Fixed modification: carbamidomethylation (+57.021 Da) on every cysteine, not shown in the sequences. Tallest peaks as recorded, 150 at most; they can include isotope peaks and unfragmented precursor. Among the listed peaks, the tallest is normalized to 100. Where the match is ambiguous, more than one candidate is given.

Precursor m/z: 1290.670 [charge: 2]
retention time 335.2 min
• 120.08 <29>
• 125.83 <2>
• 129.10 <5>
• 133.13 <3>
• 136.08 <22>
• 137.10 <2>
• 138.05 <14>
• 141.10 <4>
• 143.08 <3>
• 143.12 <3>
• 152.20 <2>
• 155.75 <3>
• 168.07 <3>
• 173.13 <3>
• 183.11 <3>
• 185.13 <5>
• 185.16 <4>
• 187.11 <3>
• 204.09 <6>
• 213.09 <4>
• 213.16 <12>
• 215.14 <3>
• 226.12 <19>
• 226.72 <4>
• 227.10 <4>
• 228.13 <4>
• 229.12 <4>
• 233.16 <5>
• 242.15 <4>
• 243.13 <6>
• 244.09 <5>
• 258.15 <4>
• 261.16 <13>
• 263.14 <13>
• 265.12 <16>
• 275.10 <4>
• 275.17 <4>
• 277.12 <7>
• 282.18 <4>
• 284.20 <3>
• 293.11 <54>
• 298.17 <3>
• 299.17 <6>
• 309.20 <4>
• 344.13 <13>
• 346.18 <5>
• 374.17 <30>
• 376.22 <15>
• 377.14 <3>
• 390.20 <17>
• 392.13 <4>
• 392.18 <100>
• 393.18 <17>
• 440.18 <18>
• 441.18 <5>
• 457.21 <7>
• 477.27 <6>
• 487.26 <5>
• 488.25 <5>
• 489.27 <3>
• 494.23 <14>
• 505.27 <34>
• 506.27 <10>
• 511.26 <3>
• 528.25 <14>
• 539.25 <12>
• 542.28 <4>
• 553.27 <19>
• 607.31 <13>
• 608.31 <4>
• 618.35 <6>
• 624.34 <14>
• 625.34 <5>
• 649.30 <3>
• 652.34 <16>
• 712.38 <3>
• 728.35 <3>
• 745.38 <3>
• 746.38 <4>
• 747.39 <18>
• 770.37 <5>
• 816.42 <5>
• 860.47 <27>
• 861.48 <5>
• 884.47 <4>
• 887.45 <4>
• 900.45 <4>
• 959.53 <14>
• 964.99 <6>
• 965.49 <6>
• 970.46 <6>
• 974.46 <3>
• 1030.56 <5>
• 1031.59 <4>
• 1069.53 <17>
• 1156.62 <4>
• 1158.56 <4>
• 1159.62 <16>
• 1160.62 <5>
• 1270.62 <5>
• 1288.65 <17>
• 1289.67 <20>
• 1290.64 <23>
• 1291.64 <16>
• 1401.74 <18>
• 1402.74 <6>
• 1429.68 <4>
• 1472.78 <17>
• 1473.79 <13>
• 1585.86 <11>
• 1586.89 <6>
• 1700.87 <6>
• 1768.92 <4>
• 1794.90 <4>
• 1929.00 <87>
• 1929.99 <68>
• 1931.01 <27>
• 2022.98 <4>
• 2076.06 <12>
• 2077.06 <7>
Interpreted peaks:
275.17 → y2 +QK
376.22 → y3 +T
618.35 → y5 +EL
747.39 → y6 +E
860.47 → y7 +L
959.53 → y8 +V
1159.62 → y10 +EA
1288.65 → y11 +E
1401.74 → y12 +L
1472.78 → y13 +A
1585.86 → y14 +L
1700.87 → y15 +D
1929.00 → y17 +PM
964.99 → y17²⁺
2076.06 → y18 +F
293.11 → b2 +EY
392.18 → b3 +V
505.27 → b4 +L
652.34 → b5 +F
129.10 → y1-H2O
258.15 → y2-NH3
275.10 → b2-H2O
374.17 → b3-H2O
487.26 → b4-H2O
265.12 → a2
477.27 → a4
624.34 → a5
185.13 → int(LA)
185.16 → int(VL-CO)
213.16 → int(VL)
215.14 → int(LT)
229.12 → int(DL)
233.16 → int(LF-CO)
243.13 → int(LE)
261.16 → int(LF)
263.14 → int(YV)
284.20 → int(AVL)
344.13 → int(PMD)
457.21 → int(PMDL)
528.25 → int(PMDLA)
120.08 → immonium F
136.08 → immonium Y
393.18 → b3 iso1
506.27 → b4 iso1
625.34 → a5 iso1
965.49 → y17²⁺ iso1
1160.62 → y10 iso1
1289.67 → y11 iso1
1402.74 → y12 iso1
1473.79 → y13 iso1
1929.99 → y17 iso1
2077.06 → y18 iso1
Candidate: EYVLFPMDLALEEAVLEELTQK
Reliability: very high, 99%
Mods: none; Elemental formula: C118H186N24O38S; Monoisotopic mass: 2579.3081 Da; Intensity explained: 67%; Cleavages seen: 16 of 21; Protein: Tyrosine-protein phosphatase non-receptor type 14 (PTPN14, Q15678); Species: Homo sapiens; Precursor neutral mass: 2579.325 Da; Order taken from the database: E1-Y2, P6-M7, E13-A14, E18-L19, Q21-K22

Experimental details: Organism: Homo sapiens. Sample conditions: material: cells. The digesting enzyme was trypsin. Which fragmentation method? HCD.